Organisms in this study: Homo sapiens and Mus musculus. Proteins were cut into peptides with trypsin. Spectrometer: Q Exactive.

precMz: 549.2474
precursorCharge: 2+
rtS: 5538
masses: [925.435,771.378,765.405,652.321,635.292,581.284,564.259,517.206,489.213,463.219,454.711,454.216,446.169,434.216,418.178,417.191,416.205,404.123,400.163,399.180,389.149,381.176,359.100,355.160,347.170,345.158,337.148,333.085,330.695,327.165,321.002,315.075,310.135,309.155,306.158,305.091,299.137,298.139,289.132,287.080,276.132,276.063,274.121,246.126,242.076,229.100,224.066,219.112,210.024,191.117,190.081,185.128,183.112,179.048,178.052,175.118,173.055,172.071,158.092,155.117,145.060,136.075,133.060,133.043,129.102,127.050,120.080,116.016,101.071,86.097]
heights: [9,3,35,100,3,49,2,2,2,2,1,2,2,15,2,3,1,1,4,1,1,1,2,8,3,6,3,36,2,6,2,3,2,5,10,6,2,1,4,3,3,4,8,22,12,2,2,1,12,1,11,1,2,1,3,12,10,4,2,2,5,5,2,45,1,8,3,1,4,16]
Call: GDC(cam)LAFQMR [99%]
Calculated mass: 1096.4794 Da
Precursor error: +0.8 ppm
Explained intensity: 78%
Backbone bonds with an ion: 7 of 8
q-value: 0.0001
Source protein: ADP-ribosylation factor-like protein 6-interacting protein 4 (ARL6IP4, Q66PJ3)
Location: 224-232
Measured neutral mass: 1096.480 Da
Residues the ladder does not order: G1-D2
Labelled peaks: 86.097: imm. L/I, 101.071: imm. Q, 120.080: imm. F, 133.043: imm. C(cam), 145.060: a2, 158.092: y1-17, 173.055: b2, 175.118: y1, 185.128: internal-LA, 191.117: internal-AF-28, 219.112: internal-AF, 246.126: internal-C(cam)L-28, 274.121: internal-C(cam)L, 276.063: internal-DC(cam), 276.132: internal-FQ, 289.132: y2-17, 305.091: a3, 306.158: y2, 315.075: b3-18, 333.085: b3, 345.158: internal-C(cam)LA, 347.170: internal-AFQ, 389.149: internal-DC(cam)L, 416.205: y3-18, 417.191: y3-17, 434.216: y3, 446.169: b4, 454.711: y7-17(2+), 463.219: y7(2+), 489.213: a5, 517.206: b5, 564.259: y4-17, 581.284: y4, 635.292: y5-17, 652.321: y5, 765.405: y6, 925.435: y7